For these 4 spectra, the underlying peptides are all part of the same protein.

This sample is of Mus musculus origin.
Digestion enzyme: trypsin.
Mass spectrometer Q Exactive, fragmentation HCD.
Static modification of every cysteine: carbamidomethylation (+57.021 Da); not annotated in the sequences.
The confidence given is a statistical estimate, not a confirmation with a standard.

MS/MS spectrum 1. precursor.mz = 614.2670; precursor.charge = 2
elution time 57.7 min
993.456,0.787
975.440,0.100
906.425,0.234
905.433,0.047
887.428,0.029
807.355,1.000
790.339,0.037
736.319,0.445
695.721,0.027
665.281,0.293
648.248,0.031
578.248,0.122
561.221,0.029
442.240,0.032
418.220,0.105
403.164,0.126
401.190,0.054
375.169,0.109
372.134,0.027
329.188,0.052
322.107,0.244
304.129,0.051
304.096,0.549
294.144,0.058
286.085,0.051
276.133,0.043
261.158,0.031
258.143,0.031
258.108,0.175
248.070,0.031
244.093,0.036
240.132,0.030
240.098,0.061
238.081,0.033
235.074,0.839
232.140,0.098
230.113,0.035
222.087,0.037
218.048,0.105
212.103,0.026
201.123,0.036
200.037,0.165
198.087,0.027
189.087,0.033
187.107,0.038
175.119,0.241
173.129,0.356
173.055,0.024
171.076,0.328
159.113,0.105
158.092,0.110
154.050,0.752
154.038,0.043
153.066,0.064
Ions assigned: 175.119 = y1 | 232.140 = y2 | 418.220 = y3 | 578.248 = y4 | 665.281 = y5 | 736.319 = y6 | 807.355 = y7 | 906.425 = y8 | 993.456 = y9 | 235.074 = b2 | 322.107 = b3 | 158.092 = y1-NH3 | 401.190 = y3-NH3 | 561.221 = y4-NH3 | 648.248 = y5-NH3 | 975.440 = y9-H2O | 171.076 = b2-CH4SO | 258.108 = b3-CH4SO | 304.096 = b3-H2O | 403.164 = b4-H2O | 159.113 = int. SV-CO | 187.107 = int. SV | 212.103 = int. AAS-H2O | 230.113 = int. AAS | 240.132 = int. SVA-H2O | 248.070 = int. SC | 258.143 = int. SVA
Top hit: SM[Oxidation]SVAASCWGR (0.99)

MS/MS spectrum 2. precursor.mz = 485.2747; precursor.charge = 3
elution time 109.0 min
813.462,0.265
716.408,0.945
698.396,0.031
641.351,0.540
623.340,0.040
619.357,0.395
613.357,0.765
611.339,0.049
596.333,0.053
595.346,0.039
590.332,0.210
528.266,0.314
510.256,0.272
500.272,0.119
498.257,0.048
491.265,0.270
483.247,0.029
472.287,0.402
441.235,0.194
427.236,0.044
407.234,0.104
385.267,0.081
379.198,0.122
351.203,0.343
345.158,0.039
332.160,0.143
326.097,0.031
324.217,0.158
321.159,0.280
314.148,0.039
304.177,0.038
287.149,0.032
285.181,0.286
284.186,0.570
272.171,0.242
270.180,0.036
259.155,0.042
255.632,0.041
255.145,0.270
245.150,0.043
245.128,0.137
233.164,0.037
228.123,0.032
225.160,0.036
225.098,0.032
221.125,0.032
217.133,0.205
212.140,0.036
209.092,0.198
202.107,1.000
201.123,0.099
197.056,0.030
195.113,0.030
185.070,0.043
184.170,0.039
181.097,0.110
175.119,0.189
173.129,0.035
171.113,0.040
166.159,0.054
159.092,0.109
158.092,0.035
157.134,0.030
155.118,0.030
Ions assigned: 175.119 = y1 | 272.171 = y2 | 472.287 = y4 | 619.357 = y5 | 716.408 = y6 | 813.462 = y7 | 407.234 = y7++ | 304.177 = b2 | 441.235 = b3 | 528.266 = b4 | 641.351 = b5 | 158.092 = y1-NH3 | 255.145 = y2-NH3 | 698.396 = y6-H2O | 287.149 = b2-NH3 | 510.256 = b4-H2O | 255.632 = b4-H2O++ | 623.340 = b5-H2O | 500.272 = a4 | 613.357 = a5 | 173.129 = int. SL-CO | 195.113 = int. PP | 201.123 = int. SL | 217.133 = int. PF-CO | 225.098 = int. HS | 245.128 = int. PF | 314.148 = int. PFS-H2O | 332.160 = int. PFS
Top hit: RFHSLPPFSIPR (0.99)

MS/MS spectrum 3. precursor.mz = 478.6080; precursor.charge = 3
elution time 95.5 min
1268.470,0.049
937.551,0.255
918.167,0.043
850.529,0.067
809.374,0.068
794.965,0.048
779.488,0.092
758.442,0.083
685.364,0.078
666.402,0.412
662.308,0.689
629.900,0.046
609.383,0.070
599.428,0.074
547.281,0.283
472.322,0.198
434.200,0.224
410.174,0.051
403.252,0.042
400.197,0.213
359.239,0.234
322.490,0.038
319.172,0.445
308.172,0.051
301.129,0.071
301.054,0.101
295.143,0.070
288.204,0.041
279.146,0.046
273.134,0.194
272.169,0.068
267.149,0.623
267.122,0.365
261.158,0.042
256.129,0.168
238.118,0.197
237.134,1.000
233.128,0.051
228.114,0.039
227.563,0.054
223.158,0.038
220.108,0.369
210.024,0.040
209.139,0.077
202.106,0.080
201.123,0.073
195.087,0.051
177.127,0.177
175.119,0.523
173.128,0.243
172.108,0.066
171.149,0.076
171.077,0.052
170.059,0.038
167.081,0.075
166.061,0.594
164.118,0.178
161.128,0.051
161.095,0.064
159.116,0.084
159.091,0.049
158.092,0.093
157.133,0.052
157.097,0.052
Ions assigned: 175.119 = y1 | 288.204 = y2 | 359.239 = y3 | 472.322 = y4 | 609.383 = y5 | 666.402 = y6 | 779.488 = y7 | 850.529 = y8 | 937.551 = y9 | 237.134 = b2 | 400.197 = b3 | 158.092 = y1-NH3 | 209.139 = a2 | 238.118 = int. PSA-H2O | 256.129 = int. PSA | 308.172 = int. LGH
Top hit: VHYPSALGHLAIR (0.99)

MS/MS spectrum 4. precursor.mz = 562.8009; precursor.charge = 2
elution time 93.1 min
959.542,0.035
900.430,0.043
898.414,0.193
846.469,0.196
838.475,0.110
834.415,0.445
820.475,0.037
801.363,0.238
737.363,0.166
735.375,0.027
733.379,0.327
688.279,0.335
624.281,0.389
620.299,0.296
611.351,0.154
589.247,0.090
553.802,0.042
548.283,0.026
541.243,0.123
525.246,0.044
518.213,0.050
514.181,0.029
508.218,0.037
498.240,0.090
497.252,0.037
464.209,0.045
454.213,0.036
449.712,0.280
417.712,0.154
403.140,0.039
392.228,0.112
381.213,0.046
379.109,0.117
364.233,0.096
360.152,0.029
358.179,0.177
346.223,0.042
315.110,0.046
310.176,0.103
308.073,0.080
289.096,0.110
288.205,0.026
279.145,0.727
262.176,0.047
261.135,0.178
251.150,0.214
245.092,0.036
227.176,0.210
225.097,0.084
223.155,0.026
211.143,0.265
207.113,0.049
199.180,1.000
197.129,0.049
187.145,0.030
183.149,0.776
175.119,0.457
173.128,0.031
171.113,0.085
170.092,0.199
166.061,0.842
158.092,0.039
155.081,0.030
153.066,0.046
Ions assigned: 310.176 = y2 | 381.213 = y3 | 541.243 = y4 | 688.279 = y5 | 801.363 = y6 | 898.414 = y7 | 449.712 = y7++ | 227.176 = b2 | 624.281 = y5-CH4SO | 737.363 = y6-CH4SO | 834.415 = y7-CH4SO | 417.712 = y7-CH4SO++ | 199.180 = a2 | 358.179 = int. PIM[Oxidation] | 379.109 = int. M[Oxidation]CA | 518.213 = int. PIM[Oxidation]C | 589.247 = int. PIM[Oxidation]CA
Top hit: LLPIM[Oxidation]CAYK (0.90)

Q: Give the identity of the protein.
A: Membrane-associated phosphatidylinositol transfer protein 2 (Pitpnm2, Q6ZPQ6).

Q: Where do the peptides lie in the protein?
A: LLPIMCAYK (184-192), VHYPSALGHLAIR (459-471), RFHSLPPFSIPR (762-773), SMSVAASCWGR (1310-1320).

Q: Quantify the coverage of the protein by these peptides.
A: The peptides cover 45 of the 1335 residues, i.e. 3%.